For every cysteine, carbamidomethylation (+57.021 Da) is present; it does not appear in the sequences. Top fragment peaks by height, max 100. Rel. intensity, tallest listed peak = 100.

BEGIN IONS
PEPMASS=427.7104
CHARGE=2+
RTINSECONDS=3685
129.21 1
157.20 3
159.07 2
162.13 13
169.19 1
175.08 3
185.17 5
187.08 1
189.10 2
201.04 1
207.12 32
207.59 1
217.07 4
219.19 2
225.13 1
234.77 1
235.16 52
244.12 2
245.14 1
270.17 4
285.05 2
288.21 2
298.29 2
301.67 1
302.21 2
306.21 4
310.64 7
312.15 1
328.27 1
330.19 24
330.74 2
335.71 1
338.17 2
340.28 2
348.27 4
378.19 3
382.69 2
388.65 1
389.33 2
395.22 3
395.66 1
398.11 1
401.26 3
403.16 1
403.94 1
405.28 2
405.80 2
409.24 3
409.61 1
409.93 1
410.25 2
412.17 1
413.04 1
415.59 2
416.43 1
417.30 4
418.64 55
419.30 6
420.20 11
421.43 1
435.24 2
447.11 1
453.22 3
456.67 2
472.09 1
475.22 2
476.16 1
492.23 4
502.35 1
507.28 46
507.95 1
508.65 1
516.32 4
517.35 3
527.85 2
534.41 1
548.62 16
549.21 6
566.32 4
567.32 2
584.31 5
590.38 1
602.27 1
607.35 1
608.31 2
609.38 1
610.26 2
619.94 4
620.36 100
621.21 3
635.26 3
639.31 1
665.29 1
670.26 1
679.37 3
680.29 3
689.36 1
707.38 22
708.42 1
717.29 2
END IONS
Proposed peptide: FSLSNMR
ID confidence: 0.99
PTMs: none; Formula: C36H59N11O11S; Calculated monoisotopic mass: 853.4116 Da; Precursor error: -6.3 ppm; From protein: Fimbrin (AB1Y20_003342, A0AB34JAL3); Residues: 128-134; Protein's organism: Prymnesium parvum; Residues the ladder does not order: none
Peak assignments: 175.08 = y1, 306.21 = y2, 420.20 = y3, 507.28 = y4, 620.36 = y5, 707.38 = y6, 235.16 = b2, 348.27 = b3, 435.24 = b4, 549.21 = b5, 157.20 = y1-H2O, 288.21 = y2-H2O, 217.07 = b2-H2O, 330.19 = b3-H2O, 417.30 = b4-H2O, 207.12 = a2, 418.64 = parent-H2O++, 621.21 = y5 M+1, 708.42 = y6 M+1

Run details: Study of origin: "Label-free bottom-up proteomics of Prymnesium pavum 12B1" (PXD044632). The sample was taken from Prymnesium parvum. Sample conditions: strain: 12B1; material: lyophilized cell pellet; extract: tryptic peptides (urea/SDS lysate). Proteolysis was carried out with trypsin. Spectra were acquired by CID fragmentation; the instrument was Orbitrap Fusion. The fragment scans are low resolution (about ±0.5 m/z).